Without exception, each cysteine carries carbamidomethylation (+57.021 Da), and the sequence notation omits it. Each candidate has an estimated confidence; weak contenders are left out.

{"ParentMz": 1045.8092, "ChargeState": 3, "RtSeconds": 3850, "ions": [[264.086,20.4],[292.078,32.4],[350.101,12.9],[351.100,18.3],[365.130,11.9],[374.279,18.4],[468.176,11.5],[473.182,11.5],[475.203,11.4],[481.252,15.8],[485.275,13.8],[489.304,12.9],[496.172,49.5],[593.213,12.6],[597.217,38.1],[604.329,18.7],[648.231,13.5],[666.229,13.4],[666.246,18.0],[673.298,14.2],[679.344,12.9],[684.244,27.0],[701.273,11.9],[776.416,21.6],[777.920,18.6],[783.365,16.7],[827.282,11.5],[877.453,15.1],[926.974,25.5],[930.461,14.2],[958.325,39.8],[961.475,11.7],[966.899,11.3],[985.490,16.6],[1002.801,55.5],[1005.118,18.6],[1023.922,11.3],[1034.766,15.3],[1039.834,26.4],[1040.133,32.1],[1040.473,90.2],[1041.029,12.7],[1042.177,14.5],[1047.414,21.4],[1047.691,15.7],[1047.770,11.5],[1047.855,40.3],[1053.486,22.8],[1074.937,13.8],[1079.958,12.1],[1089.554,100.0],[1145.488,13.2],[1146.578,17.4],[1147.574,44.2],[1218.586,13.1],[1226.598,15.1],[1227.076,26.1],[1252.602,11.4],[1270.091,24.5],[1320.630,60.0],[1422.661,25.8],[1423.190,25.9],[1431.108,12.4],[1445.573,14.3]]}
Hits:
* MCGFTSCNPLDTNSSFLIENKDDDVKK | very high
PTMs: only the fixed ones | Formula: C131H207N35O48S3 | Matched intensity: 51% | Bond coverage: 13 of 26 | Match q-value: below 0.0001 | Residues the ladder does not order: M1-C2, G3-F4, L10-D11, T12-E19, N20-D22
Assigned peaks: {"a(2)": 264.086, "b(2)": 292.078, "CGF internal": 365.130, "y(3)": 374.279, "a(4)": 468.176, "y(8)(2+)": 481.252, "IENK internal": 485.275, "y(4)": 489.304, "b(4)": 496.172, "b(5)": 597.217, "y(5)": 604.329, "b(6)-H2O": 666.229, "b(6)": 684.244, "y(16)(2+)": 926.974, "b(8)": 958.325, "p-NH3(3+)": 1040.133, "p-NH3(3+) iso1": 1040.473, "y(18)(2+)": 1041.029, "y(19)(2+)": 1089.554, "y(20)(2+)": 1146.578, "y(21)(2+)": 1226.598, "y(22)(2+)": 1270.091, "y(23)(2+)": 1320.630, "y(25)(2+)": 1422.661, "b(25)(2+)": 1431.108}

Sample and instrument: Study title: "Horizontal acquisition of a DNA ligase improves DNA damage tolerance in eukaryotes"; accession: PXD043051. Sample from Adineta vaga. Sample conditions: material: whole animal soluble protein extract. The peptides come from proteins digested with trypsin. Spectra from timsTOF Pro.